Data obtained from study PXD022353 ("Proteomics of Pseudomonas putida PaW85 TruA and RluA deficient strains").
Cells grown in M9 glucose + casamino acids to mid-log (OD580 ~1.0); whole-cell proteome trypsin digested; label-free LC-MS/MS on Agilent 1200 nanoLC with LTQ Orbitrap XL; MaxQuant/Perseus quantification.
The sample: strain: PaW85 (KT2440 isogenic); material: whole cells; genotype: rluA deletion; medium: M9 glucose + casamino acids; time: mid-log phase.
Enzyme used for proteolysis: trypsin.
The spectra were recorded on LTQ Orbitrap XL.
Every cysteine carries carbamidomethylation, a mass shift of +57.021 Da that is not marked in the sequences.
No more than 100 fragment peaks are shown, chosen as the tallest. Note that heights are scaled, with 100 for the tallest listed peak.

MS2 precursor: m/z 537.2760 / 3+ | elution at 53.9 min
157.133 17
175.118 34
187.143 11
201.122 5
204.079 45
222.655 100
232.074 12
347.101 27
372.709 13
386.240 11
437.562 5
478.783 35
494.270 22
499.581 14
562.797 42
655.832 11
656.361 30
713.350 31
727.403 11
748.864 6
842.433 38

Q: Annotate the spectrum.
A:
222.655,y(3)²⁺
562.797,y(9)²⁺
175.118,y(1)
713.350,y(11)²⁺
494.270,y(8)²⁺
157.133,a(2)
499.581,y(12)³⁺
372.709,y(6)²⁺
655.832,y(10)²⁺
748.864,y(12)²⁺
437.562,y(10)³⁺

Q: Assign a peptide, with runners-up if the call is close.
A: LADWHKDNADIRR [secure]